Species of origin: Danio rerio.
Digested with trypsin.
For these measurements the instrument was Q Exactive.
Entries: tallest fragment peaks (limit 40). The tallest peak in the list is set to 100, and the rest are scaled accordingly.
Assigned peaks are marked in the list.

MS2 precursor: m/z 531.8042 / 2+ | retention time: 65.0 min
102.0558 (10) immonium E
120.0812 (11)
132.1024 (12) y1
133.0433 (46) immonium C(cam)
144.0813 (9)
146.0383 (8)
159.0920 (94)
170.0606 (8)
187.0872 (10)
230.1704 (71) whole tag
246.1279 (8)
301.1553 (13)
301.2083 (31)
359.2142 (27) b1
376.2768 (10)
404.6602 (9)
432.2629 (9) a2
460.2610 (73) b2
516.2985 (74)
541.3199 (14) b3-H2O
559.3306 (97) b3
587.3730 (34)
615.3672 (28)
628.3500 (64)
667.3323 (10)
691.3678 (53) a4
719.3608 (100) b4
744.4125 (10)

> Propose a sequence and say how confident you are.
[TMT6plex]-ETVC[Carbamidomethyl]IVL
Probability correct: 0.95

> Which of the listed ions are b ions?
b1, b2, b3 and b4.

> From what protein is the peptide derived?
Transitional endoplasmic reticulum ATPase (vcp, Q7ZU99), residues 66 to 72 (shared; other genes: 1).

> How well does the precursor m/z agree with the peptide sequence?
The calculated value is m/z 531.8070, and the resulting error is -5.2 ppm.

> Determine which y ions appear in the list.
y1.